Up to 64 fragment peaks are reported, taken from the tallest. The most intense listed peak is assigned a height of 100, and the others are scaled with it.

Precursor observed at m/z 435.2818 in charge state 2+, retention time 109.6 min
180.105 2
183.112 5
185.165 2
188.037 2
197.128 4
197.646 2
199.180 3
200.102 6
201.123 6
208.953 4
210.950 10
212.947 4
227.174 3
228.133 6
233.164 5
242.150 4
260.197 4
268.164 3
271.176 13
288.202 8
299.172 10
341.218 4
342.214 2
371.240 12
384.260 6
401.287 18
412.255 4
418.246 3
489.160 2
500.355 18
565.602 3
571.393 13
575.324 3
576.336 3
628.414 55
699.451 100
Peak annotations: {"y2": 288.202, "y3": 401.287, "y4": 500.355, "y5": 571.393, "y6": 628.414, "y7": 699.451, "b3": 242.150, "b4": 299.172, "y2-NH3": 271.176, "y3-NH3": 384.260, "internal LL-CO": 199.180, "internal AGA": 200.102, "internal LL": 227.174, "internal GAV": 228.133, "internal GAVL": 341.218}
ID: GIAGAVLLR
ID confidence: 99%
Other contenders: none in contention
Formula: C39H72N12O10
Monoisotopic mass: 868.5494 Da
Precursor error: -0.4 ppm
Explained intensity: 76%
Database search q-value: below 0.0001

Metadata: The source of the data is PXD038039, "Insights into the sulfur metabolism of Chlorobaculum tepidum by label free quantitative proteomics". This one is from Chlorobaculum tepidum TLS. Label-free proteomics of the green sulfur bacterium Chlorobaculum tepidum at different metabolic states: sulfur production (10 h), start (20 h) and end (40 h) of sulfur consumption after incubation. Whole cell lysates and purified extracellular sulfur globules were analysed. Conditions of this sample: material: whole cell lysate; time: 40 hours post incubation. Proteins were proteolysed with trypsin. The technique used to fragment the peptides was HCD.